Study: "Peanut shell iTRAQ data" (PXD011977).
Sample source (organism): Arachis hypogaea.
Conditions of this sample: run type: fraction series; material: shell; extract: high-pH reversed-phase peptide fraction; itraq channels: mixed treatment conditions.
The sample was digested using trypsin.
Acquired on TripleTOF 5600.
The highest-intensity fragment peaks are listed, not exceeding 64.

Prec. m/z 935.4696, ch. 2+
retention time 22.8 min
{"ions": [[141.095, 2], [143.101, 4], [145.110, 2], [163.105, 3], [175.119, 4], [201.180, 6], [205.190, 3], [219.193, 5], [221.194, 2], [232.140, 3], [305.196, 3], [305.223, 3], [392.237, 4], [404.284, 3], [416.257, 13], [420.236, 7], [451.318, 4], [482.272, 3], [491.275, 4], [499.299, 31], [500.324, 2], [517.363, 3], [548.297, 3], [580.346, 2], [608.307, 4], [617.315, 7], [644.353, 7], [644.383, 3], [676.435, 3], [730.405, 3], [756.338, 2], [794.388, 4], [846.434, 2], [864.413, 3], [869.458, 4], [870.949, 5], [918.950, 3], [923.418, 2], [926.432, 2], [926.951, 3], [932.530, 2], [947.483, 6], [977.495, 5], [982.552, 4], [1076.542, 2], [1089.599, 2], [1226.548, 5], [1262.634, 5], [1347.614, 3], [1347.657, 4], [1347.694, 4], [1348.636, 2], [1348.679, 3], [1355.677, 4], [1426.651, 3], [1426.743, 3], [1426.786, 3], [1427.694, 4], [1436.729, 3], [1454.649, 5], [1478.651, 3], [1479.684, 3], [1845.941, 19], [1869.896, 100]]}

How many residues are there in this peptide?
Residue count: 14.

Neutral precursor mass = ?
Mass (neutral) 1868.925 Da, computed as (m/z − 1.00728) × 2.

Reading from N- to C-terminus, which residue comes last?
It is arginine (R).

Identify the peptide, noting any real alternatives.
(itraq8)-SSEWETSDIDAIGR
How sure: 0.99

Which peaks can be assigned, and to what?
175.119 [y(1)]; 232.140 [y(2)]; 392.237 [b(1)]; 416.257 [y(4)]; 644.383 [y(6)]; 794.388 [b(4)]; 846.434 [y(8)]; 926.951 [prec-NH3^2]; 947.483 [y(9)]; 1076.542 [y(10)]; 1226.548 [b(8)]; 1454.649 [b(10)]; 1478.651 [y(13)]

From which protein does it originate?
Xyloglucan endotransglucosylase/hydrolase (Ahy_B03g061788, A0A444ZRX9), residues 241 to 254.

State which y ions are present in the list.
y1, y2, y4, y6, y8, y9, y10 and y13.

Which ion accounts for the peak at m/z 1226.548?
At m/z 1226.548: b(8), corresponding to the first 8 residues (SSEWETSD), charge 1+.

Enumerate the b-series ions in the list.
b1, b4, b8 and b10.